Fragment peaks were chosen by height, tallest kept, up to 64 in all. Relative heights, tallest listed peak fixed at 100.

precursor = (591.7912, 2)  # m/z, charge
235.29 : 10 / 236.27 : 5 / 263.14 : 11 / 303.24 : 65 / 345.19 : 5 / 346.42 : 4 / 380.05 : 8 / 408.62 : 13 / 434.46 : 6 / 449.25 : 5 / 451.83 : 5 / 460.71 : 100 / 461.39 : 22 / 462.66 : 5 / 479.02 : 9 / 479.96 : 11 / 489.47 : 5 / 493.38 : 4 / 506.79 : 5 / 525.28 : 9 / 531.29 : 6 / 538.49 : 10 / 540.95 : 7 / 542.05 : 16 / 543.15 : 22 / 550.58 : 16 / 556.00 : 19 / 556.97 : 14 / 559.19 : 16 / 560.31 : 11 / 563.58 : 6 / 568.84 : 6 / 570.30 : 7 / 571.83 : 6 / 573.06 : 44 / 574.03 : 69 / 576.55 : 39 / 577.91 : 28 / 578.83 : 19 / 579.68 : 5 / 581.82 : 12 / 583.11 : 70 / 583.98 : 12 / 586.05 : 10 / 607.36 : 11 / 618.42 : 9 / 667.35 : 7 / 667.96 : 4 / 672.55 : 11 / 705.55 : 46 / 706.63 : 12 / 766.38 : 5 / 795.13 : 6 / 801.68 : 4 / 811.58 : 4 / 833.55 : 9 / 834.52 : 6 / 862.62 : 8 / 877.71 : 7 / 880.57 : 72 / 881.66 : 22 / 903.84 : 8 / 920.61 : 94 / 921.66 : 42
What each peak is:
303.24 → y2 +KR
489.47 → y4 +AD
576.55 → y5 +S
705.55 → y6 +E
833.55 → y7 +Q
920.61 → y8 +S
460.71 → y8^2
607.36 → b5
880.57 → b8 +SAD
461.39 → b4-NH3
862.62 → b8-H2O
235.29 → a2
583.11 → prec-H2O^2
706.63 → y6 M+1
834.52 → y7 M+1
881.66 → b8 M+1
921.66 → y8 M+1
What it could be: {"YVSQESADKR": "very high, 99%"}
Modifications: none
Elemental formula: C49H79N15O19
Explained intensity: 54%
Protein: Uncharacterized protein (SELMODRAFT_438581, D8QWV5)
Protein positions: 52-61
Species: Selaginella moellendorffii
Observed mass: 1181.568 Da

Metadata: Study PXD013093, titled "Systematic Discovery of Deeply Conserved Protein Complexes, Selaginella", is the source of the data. Taxon: Selaginella moellendorffii. Digest: trypsin. Instrument of acquisition: Orbitrap Fusion Lumos. The fragment scans are low resolution (about ±0.5 m/z).